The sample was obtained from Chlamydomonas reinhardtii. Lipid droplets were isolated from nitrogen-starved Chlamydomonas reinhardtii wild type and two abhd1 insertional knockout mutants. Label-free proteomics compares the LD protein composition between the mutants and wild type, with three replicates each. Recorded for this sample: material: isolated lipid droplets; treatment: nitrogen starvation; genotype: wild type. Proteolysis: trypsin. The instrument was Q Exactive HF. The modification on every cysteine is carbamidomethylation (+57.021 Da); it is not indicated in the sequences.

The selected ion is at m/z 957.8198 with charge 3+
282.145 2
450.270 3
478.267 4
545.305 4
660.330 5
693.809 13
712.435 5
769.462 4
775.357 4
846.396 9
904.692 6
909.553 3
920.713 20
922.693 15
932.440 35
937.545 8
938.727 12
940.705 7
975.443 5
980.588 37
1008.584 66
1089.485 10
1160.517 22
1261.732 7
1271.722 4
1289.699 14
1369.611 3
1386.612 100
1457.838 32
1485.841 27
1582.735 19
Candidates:
  LRVTIEGPAAPPSPVPEANEADDEAVAR, probability 0.90
Mods: none | Formula: C123H199N35O44 | Calculated monoisotopic mass: 2870.4410 Da | Error: -1.2 ppm | Share of listed intensity explained: 83% | Cleavages seen: 13 of 27 | Source protein: Uncharacterized protein (CHLRE_03g196900v5, A8IWT7) | Protein positions: 121-148 | Order not shown by the fragments: L1-E6, P8-A9, P11-S13, P14-V15, P16-E17, E24-R28
Peaks accounted for:
mz,ion
282.145,int PPS
478.267,int PPSPV
545.305,y5
660.330,y6
693.809,y13^2
712.435,b6
769.462,b7
775.357,y7
846.396,y8
909.553,a9
932.440,y18^2
937.545,b9
975.443,y9
980.588,a10
1008.584,b10
1089.485,y10
1160.517,y11
1271.722,b13-18
1386.612,y13
1457.838,a15
1485.841,b15
1582.735,y15